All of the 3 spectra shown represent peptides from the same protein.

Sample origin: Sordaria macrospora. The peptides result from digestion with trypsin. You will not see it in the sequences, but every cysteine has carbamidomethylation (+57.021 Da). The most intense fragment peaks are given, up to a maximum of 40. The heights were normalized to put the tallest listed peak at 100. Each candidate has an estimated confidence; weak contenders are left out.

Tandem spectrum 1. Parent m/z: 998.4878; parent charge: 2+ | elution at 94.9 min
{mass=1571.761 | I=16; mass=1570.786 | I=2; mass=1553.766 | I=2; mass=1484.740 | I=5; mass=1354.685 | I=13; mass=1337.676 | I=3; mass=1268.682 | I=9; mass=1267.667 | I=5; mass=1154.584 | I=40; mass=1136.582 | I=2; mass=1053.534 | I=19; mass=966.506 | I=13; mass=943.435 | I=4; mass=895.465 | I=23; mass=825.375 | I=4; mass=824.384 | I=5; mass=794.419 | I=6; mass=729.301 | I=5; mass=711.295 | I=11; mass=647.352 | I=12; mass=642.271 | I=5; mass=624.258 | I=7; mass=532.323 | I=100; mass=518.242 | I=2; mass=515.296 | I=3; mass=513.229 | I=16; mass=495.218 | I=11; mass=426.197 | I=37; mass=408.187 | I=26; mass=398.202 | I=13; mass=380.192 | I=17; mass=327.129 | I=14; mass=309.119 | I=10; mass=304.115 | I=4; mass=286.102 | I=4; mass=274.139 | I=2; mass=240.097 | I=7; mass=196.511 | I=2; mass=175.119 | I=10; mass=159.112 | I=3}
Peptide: (pyro)-QQSVSESITSATFDPFIR (confidence 0.99)
Matched peaks: y1+ (175.119); y4+ (532.323); y5+ (647.352); y6+ (794.419); y7+ (895.465); y8+ (966.506); y9+ (1053.534); y10+ (1154.584); y11+ (1267.667); b2+ (240.097); b3+ (327.129); b4+ (426.197); b5+ (513.229); b6+ (642.271); b7+ (729.301); b9+ (943.435); y4-NH3+ (515.296); y12-NH3+ (1337.676); b3-H2O+ (309.119); b4-H2O+ (408.187); b5-H2O+ (495.218); b6-H2O+ (624.258); b7-H2O+ (711.295); b8-H2O+ (824.384); a4+ (398.202); SVS internal (274.139); SES-H2O internal (286.102); SES internal (304.115)

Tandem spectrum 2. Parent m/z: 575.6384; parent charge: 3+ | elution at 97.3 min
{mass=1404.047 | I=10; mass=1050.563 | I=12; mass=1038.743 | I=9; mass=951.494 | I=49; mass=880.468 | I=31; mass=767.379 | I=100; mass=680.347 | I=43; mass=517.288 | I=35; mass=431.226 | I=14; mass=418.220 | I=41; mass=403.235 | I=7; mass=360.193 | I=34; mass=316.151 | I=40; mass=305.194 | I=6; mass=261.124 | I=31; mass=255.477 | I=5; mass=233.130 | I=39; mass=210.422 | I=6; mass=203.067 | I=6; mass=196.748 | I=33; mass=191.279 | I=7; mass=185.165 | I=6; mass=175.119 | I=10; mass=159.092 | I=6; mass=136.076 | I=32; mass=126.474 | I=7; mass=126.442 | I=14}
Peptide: SDLVPYVALSYVWGR (confidence 0.99)
Matched peaks: y1+ (175.119); y3+ (418.220); y4+ (517.288); y5+ (680.347); y6+ (767.379); y7+ (880.468); y8+ (951.494); y9+ (1050.563); b2+ (203.067); b3+ (316.151); PY-CO internal (233.130); PY internal (261.124); VPY internal (360.193); PYVA internal (431.226); immonium Y (136.076); immonium W (159.092)

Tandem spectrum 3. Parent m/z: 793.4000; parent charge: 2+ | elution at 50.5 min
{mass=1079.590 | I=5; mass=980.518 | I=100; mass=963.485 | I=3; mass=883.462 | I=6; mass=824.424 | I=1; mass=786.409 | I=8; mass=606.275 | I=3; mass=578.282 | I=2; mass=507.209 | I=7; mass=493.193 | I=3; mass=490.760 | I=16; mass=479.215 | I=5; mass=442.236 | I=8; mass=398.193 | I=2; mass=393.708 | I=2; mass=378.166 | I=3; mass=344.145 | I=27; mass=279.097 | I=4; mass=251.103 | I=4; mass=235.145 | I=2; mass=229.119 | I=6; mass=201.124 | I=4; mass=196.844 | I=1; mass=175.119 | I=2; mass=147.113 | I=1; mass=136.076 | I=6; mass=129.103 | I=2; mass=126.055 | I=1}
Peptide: DLDYVPPPGQEVTR (confidence 0.99)
Matched peaks: y1+ (175.119); y7+ (786.409); y7++ (393.708); y8+ (883.462); y8++ (442.236); y9+ (980.518); y9++ (490.760); y10+ (1079.590); b2+ (229.119); b3+ (344.145); b4+ (507.209); b5+ (606.275); y9-NH3+ (963.485); a2+ (201.124); a4+ (479.215); a5+ (578.282); DY-CO internal (251.103); DY internal (279.097); DYV internal (378.166); immonium Y (136.076)

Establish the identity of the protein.
Heterokaryon incompatibility domain-containing protein (SMACR_08124, A0A8S8ZIJ3).

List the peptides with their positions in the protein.
DLDYVPPPGQEVTR (9-22), QQSVSESITSATFDPFIR (212-229), SDLVPYVALSYVWGR (242-256).

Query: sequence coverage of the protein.
47 of its 739 residues (6%).